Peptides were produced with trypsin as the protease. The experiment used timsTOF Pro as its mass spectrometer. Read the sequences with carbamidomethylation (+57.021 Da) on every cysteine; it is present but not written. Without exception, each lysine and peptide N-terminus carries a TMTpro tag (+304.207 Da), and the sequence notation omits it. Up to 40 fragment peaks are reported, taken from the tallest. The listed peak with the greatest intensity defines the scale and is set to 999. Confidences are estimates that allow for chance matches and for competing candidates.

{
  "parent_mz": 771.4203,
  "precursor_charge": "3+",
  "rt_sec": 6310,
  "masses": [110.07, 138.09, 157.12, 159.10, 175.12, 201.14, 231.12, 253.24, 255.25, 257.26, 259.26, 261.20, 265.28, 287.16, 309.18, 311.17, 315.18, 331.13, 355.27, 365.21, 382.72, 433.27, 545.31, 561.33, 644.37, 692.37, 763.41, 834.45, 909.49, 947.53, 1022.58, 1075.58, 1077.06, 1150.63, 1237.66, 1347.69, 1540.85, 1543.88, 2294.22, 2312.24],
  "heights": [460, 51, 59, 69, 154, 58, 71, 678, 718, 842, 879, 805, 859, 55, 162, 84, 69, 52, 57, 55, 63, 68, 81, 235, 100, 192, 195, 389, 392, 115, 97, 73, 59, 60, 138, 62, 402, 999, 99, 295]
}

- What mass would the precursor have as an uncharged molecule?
  The m/z less the proton mass (1.00728), all multiplied by 3, is 2311.239 Da.

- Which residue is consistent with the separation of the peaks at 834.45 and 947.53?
  For a gap of 113.08, the match is leucine or isoleucine (L/I), with residue mass 113.08.

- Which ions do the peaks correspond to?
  {"y1": 175.12, "y4": 545.31, "y5": 644.37, "y7": 909.49, "y8": 1022.58, "y9": 1150.63, "y10": 1237.66, "b1": 433.27, "b2": 561.33, "b3": 692.37, "b4": 763.41, "b5": 834.45, "b6": 947.53, "b7": 1075.58, "prec": 2312.24, "immonium H": 110.07}

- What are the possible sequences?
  {"QQMAALQSQLHQVQLER": "confident"}

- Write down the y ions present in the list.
  y1, y4, y5, y7, y8, y9 and y10.